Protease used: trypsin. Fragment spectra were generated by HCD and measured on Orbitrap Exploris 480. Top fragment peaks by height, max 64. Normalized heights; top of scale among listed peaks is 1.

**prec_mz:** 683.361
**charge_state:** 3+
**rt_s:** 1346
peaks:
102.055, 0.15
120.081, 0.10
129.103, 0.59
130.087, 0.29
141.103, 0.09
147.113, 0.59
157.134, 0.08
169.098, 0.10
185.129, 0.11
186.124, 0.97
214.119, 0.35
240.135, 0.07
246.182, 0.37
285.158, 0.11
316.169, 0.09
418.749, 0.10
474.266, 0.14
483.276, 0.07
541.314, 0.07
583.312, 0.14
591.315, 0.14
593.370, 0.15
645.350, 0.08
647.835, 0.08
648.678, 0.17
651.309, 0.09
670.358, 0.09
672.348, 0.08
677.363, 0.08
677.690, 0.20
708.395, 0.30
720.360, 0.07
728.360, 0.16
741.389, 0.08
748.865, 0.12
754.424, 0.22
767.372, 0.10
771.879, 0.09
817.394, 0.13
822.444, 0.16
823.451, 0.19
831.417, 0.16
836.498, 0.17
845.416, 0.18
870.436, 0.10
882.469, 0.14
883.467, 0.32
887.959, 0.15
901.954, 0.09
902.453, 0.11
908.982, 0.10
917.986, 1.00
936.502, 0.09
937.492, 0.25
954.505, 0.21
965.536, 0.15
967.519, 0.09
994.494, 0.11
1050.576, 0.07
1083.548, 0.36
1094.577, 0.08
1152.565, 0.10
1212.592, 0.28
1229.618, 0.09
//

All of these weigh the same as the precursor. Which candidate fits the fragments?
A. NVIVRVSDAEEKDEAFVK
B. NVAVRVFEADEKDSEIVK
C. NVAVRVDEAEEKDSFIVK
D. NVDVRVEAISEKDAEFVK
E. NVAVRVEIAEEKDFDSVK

The peptide is NVAVRVDEAEEKDSFIVK (C).

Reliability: very high
Fragment matches: 917.99 -> y16^2; 186.12 -> a2; 129.10 -> y1-H2O; 147.11 -> y1; 246.18 -> y2; 1083.55 -> b10; 214.12 -> b2; 883.47 -> b8; 708.40 -> y6; 130.09 -> y1-NH3; 1212.59 -> b11; 754.42 -> b7; 954.51 -> b9; 677.69 -> precursor-NH3^3; 845.42 -> b15^2; 836.50 -> y7; 728.36 -> b13^2; 102.06 -> immonium E; 965.54 -> y8; 593.37 -> y5; 474.27 -> y8-H2O^2; 583.31 -> y10^2; 882.47 -> y15^2; 902.45 -> b16^2 isotope; 285.16 -> b3; 908.98 -> y16-H2O^2; 120.08 -> immonium F; 418.75 -> y7^2; 936.50 -> b9-H2O; 901.95 -> b16^2; 771.88 -> b14^2; 967.52 -> y17^2; 645.35 -> y17^3; 647.84 -> y11^2; 677.36 -> precursor-H2O^3; 1094.58 -> y9; 483.28 -> y8^2